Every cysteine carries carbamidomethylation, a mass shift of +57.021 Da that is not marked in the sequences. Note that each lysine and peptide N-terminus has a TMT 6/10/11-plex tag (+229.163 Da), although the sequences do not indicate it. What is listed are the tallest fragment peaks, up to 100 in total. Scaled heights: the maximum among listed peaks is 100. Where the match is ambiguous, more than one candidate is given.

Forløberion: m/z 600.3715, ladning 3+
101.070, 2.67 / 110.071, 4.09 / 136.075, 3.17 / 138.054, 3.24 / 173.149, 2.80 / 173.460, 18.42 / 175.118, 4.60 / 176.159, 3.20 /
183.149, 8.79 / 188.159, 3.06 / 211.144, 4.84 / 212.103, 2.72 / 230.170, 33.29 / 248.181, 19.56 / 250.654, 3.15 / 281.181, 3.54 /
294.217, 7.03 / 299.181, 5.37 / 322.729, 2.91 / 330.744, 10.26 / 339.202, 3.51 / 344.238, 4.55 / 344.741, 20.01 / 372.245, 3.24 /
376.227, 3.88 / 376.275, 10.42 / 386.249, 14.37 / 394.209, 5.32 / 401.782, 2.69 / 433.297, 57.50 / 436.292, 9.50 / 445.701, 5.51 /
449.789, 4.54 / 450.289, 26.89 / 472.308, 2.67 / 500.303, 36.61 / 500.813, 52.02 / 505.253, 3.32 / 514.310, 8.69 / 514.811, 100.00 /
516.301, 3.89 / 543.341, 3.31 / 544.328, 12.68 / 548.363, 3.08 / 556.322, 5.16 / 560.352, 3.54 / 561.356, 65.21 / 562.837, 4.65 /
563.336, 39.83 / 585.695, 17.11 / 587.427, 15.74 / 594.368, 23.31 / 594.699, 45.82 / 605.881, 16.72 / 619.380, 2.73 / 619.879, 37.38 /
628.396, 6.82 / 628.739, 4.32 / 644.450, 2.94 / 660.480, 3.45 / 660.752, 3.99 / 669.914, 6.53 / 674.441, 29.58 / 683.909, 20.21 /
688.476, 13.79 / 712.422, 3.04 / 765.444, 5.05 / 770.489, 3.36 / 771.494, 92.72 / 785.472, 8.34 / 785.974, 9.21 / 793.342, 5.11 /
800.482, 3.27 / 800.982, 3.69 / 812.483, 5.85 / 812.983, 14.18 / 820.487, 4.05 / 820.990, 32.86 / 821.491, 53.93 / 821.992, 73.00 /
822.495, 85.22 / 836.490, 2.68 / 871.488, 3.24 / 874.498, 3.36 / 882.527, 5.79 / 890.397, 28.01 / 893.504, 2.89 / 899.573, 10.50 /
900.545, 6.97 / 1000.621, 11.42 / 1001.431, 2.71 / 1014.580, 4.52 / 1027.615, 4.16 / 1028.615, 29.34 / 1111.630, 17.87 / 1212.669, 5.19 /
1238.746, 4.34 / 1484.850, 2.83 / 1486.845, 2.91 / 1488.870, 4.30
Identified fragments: {"376.275": "y(1) +K", "433.297": "y(2) +G", "561.356": "y(3) +Q", "281.181": "y(3)++", "674.441": "y(4) +L", "771.494": "y(5) +P", "386.249": "y(5)++", "1014.580": "y(7) +NE", "1111.630": "y(8) +P", "556.322": "y(8)++", "1212.669": "y(9) +T", "587.427": "b(1) +K", "294.217": "b(1)++", "688.476": "b(2) +T", "344.741": "b(2)++", "899.573": "b(4) +PN", "450.289": "b(4)++", "1028.615": "b(5) +E", "514.811": "b(5)++", "563.336": "b(6)++ +P", "1238.746": "b(7) +L", "619.879": "b(7)++", "683.909": "b(8)++ +Q", "712.422": "b(9)++ +G", "543.341": "y(3)-H2O", "544.328": "y(3)-NH3", "660.480": "a(2)", "1000.621": "a(5)", "594.368": "precursor-H2O+++", "594.699": "precursor-NH3+++", "183.149": "internal PL-CO", "211.144": "internal PL", "212.103": "internal PN", "339.202": "internal PLQ", "101.070": "Imm-Q", "230.170": "whole tag"}
Top hit: KTPNEPLQGK
Probability: 99%
Mods: only the fixed ones
Molecular formula: C72[13C]12H142N17[15N]3O22
Calculated mass: 1798.0921 Da
Share of listed intensity explained: 54%
Source protein: Ciliary microtubule inner protein 6 (CIMIP6, Q8N5S3)

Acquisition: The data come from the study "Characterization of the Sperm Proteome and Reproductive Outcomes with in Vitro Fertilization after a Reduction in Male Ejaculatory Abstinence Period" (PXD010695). Sample: Homo sapiens. Experimental condition: material: sperm from semen; clinical group: normal. Enzymatic digestion was performed using trypsin. The measurements used Orbitrap Fusion as the mass spectrometer and HCD for fragmentation.